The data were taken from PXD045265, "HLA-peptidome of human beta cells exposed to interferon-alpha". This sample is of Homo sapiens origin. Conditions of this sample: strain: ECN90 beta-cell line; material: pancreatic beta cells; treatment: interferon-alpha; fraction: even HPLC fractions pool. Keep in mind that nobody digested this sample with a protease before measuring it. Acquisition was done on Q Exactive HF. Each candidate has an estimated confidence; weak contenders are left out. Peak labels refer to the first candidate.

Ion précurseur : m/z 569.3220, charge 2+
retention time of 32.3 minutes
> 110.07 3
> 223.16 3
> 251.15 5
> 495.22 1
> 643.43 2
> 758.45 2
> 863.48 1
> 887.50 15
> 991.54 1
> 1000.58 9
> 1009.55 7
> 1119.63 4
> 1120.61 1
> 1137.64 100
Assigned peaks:
110.07,Imm-H
223.16,a2
251.15,b2
495.22,b4
643.43,y5
758.45,y6
863.48,b7
887.50,y7
991.54,b8
1000.58,y8
1137.64,precursor
Peptide: HLEDIVRQK 99%
Chemical formula: C49H84N16O15 | Bonds covered: 6 of 8 | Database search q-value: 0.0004 | Protein match: E3 ubiquitin-protein ligase TRIP12 (TRIP12, Q14669) | Taxon: Homo sapiens | Neutral mass: 1136.629 Da | Order not fixed by the main ion series: I5-R7